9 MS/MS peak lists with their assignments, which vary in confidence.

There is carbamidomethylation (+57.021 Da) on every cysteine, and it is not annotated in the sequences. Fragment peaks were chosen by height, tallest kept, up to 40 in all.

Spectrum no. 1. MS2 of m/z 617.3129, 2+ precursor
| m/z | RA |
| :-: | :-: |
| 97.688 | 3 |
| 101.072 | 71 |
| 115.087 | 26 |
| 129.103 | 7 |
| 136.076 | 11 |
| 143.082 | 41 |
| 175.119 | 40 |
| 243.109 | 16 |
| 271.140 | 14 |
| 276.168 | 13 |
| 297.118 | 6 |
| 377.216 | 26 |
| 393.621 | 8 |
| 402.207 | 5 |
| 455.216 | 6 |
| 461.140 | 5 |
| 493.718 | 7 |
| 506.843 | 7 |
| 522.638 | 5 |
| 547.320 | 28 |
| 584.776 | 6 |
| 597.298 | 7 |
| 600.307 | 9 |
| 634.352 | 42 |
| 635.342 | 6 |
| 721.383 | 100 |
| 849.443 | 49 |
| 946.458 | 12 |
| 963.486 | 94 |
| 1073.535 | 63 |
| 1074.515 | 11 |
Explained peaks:
mz,ion
175.119,y1
276.168,y2
377.216,y3
547.320,y5
634.352,y6
721.383,y7
849.443,y8
963.486,y9
143.082,b2
271.140,b3
946.458,y9-NH3
1073.535,y10-H2O
1074.515,y10-NH3
115.087,a2
243.109,int. QN
101.072,imm(Q)
Proposed peptide: AAQNQSSGLTTR
ID confidence: near certain
Elemental formula: C48H84N18O20
Calculated mass: 1232.6109 Da
Source protein: Flagellar hook-associated protein 1 (flgK, A0A7H8UIP2)
Order not shown by the fragments: G8-L9

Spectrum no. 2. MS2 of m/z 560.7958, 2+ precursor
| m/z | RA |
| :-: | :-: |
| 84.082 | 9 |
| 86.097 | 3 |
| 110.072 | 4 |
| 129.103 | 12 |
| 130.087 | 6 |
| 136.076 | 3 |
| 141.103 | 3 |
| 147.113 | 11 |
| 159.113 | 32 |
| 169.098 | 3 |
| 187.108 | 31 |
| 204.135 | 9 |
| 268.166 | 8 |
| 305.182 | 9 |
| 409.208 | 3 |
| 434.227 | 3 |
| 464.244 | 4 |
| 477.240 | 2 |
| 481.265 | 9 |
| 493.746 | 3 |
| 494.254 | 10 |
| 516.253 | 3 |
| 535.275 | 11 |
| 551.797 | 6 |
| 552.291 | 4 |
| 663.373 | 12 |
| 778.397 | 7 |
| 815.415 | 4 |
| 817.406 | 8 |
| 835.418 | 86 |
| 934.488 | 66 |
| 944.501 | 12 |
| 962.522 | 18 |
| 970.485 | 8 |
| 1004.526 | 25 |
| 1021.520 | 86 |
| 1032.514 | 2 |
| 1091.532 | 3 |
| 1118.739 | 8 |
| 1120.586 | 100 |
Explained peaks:
mz,ion
147.113,y1
204.135,y2
305.182,y3
434.227,y4
535.275,y5
663.373,y6
778.397,y7
835.418,y8
934.488,y9
1021.520,y10
187.108,b2
129.103,y1-H2O
130.087,y1-NH3
817.406,y8-H2O
409.208,y8-H2O^2+
169.098,b2-H2O
268.166,b3-H2O
159.113,a2
551.797,precursor-H2O^2+
1120.586,precursor
84.082,imm(K-NH3)
Proposed peptide: VSVGDKTETGK
ID confidence: near certain
Elemental formula: C46H81N13O19
Calculated mass: 1119.5772 Da
Order not shown by the fragments: none

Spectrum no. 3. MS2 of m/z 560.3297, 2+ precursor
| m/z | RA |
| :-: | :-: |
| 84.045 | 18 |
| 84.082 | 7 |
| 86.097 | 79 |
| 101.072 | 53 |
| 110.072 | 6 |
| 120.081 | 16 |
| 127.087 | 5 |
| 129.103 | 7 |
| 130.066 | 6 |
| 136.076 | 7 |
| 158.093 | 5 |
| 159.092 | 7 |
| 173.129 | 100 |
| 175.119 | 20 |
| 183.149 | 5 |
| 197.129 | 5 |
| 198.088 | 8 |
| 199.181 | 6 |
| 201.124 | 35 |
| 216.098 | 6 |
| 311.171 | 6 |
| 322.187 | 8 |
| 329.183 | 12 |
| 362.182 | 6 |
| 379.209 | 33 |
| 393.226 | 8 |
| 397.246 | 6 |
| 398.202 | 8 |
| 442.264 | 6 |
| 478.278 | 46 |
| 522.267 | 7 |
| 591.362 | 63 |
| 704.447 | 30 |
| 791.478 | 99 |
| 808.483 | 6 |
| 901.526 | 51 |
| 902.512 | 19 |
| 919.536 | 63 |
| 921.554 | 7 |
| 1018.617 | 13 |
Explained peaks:
mz,ion
175.119,y1
322.187,y2
379.209,y3
478.278,y4
591.362,y5
704.447,y6
791.478,y7
919.536,y8
201.124,b2
329.183,b3
158.093,y1-NH3
362.182,y3-NH3
901.526,y8-H2O
902.512,y8-NH3
311.171,b3-H2O
398.202,b4-H2O
173.129,a2
198.088,int. QS-H2O
216.098,int. QS
442.264,int. LQSL
84.045,imm(Q-NH3)
86.097,imm(L/I)
101.072,imm(Q)
120.081,imm(F)
Proposed peptide: SLQSLIVGFR
ID confidence: near certain
Elemental formula: C51H86N14O14
Calculated mass: 1118.6448 Da
Source protein: Glycosyltransferase family 4 protein (HWQ14_12965, A0A7H8UG08)
Order not shown by the fragments: S1-L2

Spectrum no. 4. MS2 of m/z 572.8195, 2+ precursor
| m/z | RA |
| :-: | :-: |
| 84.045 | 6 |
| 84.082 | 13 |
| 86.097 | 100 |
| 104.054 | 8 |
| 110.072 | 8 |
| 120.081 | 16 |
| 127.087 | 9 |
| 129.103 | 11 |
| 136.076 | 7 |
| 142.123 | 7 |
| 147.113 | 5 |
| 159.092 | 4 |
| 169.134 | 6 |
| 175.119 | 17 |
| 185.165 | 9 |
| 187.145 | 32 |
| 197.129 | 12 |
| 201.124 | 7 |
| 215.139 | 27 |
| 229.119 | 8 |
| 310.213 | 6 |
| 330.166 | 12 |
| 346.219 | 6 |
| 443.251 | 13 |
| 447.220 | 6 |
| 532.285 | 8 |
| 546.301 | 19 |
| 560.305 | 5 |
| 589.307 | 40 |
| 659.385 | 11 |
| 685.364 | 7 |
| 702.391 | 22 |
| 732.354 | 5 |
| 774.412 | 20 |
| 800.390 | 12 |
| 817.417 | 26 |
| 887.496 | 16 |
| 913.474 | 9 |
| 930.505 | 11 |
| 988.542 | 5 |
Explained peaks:
mz,ion
175.119,y1
930.505,y9
215.139,b2
913.474,y9-NH3
197.129,b2-H2O
187.145,a2
330.166,int. ESL
84.045,imm(E-H2O)
86.097,imm(L/I)
Proposed peptide: LTESLGGALQR
ID confidence: toss-up
Alternative assignments: LTILVGNSGDR, long shot

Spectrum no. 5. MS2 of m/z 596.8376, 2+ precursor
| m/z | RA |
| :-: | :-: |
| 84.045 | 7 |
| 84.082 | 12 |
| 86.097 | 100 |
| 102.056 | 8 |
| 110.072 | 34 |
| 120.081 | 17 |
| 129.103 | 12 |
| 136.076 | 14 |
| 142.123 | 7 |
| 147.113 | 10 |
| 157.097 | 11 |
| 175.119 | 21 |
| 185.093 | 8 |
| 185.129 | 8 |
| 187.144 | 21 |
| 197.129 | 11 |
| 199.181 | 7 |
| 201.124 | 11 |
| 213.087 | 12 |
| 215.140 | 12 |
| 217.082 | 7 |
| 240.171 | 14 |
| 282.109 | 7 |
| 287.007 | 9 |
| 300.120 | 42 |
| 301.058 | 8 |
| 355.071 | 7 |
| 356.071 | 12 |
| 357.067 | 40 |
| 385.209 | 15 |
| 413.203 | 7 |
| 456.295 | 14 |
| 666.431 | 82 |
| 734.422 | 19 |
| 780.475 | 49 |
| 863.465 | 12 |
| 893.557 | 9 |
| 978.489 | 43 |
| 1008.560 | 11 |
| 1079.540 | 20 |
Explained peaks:
mz,ion
175.119,y1
456.295,y4
666.431,y6
780.475,y7
893.557,y8
185.093,b2
300.120,b3
413.203,b4
282.109,b3-H2O
157.097,a2
385.209,a4
185.129,int. AL
213.087,int. PD
86.097,imm(L/I)
Proposed peptide: SPDINPLPALR
ID confidence: near certain
Elemental formula: C53H89N15O16
Calculated mass: 1191.6612 Da
Source protein: protein O-GlcNAc transferase (HWQ14_13485, A0A7H8UL77)
Order not shown by the fragments: S1-P2, P6-L7, P8-L10

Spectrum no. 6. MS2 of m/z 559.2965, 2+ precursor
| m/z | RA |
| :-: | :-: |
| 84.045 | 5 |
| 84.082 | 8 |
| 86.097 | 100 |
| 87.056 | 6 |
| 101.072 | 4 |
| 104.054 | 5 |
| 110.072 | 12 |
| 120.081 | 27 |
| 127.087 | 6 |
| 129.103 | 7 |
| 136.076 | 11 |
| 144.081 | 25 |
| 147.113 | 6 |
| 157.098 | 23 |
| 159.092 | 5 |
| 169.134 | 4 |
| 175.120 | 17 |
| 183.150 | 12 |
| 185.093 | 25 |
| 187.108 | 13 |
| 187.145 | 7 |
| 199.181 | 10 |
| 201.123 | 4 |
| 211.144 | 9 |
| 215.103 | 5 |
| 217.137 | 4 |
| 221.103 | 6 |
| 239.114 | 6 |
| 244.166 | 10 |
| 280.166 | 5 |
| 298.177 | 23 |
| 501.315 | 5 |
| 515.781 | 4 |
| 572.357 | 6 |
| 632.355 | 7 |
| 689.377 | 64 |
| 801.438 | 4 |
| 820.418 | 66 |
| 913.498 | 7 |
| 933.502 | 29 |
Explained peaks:
mz,ion
175.120,y1
501.315,y4
632.355,y5
689.377,y6
820.418,y7
933.502,y8
515.781,y9^2+
185.093,b2
298.177,b3
280.166,b3-H2O
157.098,a2
183.150,int. PL-CO
211.144,int. PL
86.097,imm(L/I)
87.056,imm(N)
104.054,imm(M)
Proposed peptide: SPLMGMVNIR
ID confidence: near certain
Elemental formula: C47H84N14O13S2
Calculated mass: 1116.5784 Da
Order not shown by the fragments: V7-I9

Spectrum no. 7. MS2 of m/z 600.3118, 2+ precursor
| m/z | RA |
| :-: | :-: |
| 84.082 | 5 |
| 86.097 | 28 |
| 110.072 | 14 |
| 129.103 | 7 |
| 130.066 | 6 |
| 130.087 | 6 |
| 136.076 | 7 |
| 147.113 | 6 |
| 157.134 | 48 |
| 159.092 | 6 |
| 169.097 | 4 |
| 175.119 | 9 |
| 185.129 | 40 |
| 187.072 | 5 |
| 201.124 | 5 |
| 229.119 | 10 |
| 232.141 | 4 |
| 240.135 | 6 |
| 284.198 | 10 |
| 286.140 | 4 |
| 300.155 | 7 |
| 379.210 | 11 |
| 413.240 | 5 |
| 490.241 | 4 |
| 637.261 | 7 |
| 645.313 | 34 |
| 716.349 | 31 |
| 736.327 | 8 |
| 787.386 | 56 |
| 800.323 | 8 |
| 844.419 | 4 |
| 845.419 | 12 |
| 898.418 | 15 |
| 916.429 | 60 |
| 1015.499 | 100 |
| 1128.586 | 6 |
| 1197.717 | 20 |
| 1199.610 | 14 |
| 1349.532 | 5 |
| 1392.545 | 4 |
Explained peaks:
mz,ion
175.119,y1
232.141,y2
379.210,y3
645.313,y5
716.349,y6
787.386,y7
916.429,y8
1015.499,y9
1128.586,y10
185.129,b2
284.198,b3
413.240,b4
490.241,y4-H2O
898.418,y8-H2O
157.134,a2
201.124,int. VE-CO
229.119,int. VE
300.155,int. VEA
86.097,imm(L/I)
110.072,imm(H)
Proposed peptide: AIVEAAHEFGR
ID confidence: near certain
Elemental formula: C53H82N16O16
Calculated mass: 1198.6095 Da
Order not shown by the fragments: H7-E8

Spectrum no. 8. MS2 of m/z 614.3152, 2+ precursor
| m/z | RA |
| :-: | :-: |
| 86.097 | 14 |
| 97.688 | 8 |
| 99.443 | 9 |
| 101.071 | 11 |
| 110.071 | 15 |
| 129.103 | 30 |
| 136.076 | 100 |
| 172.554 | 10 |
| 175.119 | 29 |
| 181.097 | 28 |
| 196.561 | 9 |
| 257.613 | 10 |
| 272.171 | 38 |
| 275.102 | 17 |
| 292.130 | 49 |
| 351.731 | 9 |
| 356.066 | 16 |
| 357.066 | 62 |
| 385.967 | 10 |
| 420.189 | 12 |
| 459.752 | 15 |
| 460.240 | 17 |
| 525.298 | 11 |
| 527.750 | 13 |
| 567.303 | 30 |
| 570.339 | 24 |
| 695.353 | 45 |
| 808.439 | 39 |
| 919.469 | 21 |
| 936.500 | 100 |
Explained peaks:
mz,ion
175.119,y1
272.171,y2
567.303,y5
695.353,y6
808.439,y7
936.500,y8
292.130,b2
420.189,b3
919.469,y8-NH3
459.752,y8-H2O^2+
460.240,y8-NH3^2+
275.102,b2-NH3
86.097,imm(L/I)
101.071,imm(Q)
110.071,imm(H)
136.076,imm(Y)
Proposed peptide: YQQLQASHPR
ID confidence: near certain
Elemental formula: C53H82N18O16
Calculated mass: 1226.6156 Da
Order not shown by the fragments: Y1-Q2, A6-H8

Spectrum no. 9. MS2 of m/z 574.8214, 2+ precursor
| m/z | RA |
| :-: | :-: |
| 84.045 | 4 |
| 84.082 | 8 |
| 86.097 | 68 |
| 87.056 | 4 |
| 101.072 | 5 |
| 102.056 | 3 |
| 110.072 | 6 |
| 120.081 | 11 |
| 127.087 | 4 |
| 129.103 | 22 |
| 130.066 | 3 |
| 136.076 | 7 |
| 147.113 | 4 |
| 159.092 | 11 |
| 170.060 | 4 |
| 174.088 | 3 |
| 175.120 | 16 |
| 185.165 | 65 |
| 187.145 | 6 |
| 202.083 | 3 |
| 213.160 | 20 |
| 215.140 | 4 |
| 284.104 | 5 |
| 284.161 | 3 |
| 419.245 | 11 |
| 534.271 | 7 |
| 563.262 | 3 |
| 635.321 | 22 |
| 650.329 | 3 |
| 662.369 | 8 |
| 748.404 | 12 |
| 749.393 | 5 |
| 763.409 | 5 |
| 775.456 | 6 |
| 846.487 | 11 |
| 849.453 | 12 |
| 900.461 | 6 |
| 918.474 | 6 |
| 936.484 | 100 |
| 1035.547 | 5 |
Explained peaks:
mz,ion
175.120,y1
419.245,y3
534.271,y4
635.321,y5
748.404,y6
849.453,y7
936.484,y8
1035.547,y9
213.160,b2
918.474,y8-H2O
185.165,a2
187.145,int. TL-CO
215.140,int. TL
86.097,imm(L/I)
Proposed peptide: LVSTLTDMIR
ID confidence: near certain
Elemental formula: C49H89N13O16S
Calculated mass: 1147.6271 Da
Source protein: Uncharacterized protein (HWQ14_02115, A0A7H8U9J0)
Order not shown by the fragments: M8-I9

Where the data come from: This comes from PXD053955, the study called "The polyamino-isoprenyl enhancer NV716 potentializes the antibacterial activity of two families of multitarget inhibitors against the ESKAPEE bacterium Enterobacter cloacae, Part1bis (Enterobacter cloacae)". Sample species: Enterobacter cloacae. Digestion was done with trypsin. Mass spectrometer: Q Exactive Plus. Peaks come from MaxQuant's processed lists, in which most multiply charged fragments are given as 1+.